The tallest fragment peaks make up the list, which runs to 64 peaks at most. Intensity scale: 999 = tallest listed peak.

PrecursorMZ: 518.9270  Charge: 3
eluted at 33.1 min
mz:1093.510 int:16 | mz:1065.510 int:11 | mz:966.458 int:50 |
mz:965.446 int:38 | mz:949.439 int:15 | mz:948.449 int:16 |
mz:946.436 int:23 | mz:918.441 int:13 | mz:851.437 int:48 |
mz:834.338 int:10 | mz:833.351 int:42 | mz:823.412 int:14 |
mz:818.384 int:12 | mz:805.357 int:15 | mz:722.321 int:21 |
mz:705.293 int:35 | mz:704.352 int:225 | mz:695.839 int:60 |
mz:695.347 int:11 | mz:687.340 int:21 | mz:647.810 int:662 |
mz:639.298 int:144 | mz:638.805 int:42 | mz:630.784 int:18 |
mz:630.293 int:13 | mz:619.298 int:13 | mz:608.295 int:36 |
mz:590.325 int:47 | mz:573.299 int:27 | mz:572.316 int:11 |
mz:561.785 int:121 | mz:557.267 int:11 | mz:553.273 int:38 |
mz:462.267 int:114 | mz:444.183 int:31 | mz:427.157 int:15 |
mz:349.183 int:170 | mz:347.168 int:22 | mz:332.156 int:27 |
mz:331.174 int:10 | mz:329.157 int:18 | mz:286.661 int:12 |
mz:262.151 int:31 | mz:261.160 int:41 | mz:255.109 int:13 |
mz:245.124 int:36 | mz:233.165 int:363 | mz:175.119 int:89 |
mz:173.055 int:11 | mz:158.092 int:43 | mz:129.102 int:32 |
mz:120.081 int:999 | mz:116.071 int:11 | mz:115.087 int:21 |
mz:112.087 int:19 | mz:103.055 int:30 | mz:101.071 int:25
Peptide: FLGDRDFNQLSSR
ID confidence: 0.99
Runners-up: none in contention
Molecular formula: C67H103N21O22 | Monoisotopic mass: 1553.7587 Da | Precursor error: +0.3 ppm | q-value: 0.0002 | Precursor neutral mass: 1553.759 Da
Explained peaks:
175.119  y1+
262.151  y2+
349.183  y3+
462.267  y4+
590.325  y5+
851.437  y7+
966.458  y8+
561.785  y9++
619.298  y10++
647.810  y11++
704.352  y12++
261.160  b2+
965.446  b8+
1093.510  b9+
158.092  y1-NH3+
245.124  y2-NH3+
331.174  y3-H2O+
332.156  y3-NH3+
572.316  y5-H2O+
573.299  y5-NH3+
286.661  y5-H2O++
687.340  y6-NH3+
948.449  y8-H2O+
949.439  y8-NH3+
553.273  y9-NH3++
639.298  y11-NH3++
695.347  y12-H2O++
695.839  y12-NH3++
638.805  b11-NH3++
233.165  a2+
1065.510  a9+
173.055  internal-GD
329.157  internal-GDR
444.183  internal-GDRD
101.071  Q immonium
112.087  R-NH3 immonium
120.081  F immonium

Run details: The digestion used trypsin. Acquisition instrument: Q Exactive HF-X.